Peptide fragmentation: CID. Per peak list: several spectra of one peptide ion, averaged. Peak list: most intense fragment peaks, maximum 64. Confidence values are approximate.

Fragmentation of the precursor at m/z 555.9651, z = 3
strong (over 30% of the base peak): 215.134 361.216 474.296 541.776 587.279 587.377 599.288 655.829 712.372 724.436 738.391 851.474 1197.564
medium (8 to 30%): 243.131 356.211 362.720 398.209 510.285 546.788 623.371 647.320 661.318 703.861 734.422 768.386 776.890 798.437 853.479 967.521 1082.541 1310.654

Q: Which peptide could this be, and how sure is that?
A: LELLDDNEHILSVR - 0.99

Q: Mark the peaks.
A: 215.134 a2, 243.131 b2, 356.211 b3, 361.216 y3, 362.720 y6++, 474.296 y4, 541.776 y9++, 587.377 y5, 599.288 y10++, 647.320 y11-NH3++, 655.829 y11++, 703.861 y12-NH3++, 712.372 y12++, 724.436 y6, 768.386 y13-NH3++, 776.890 y13++, 853.479 y7, 967.521 y8, 1082.541 y9, 1197.564 y10, 1310.654 y11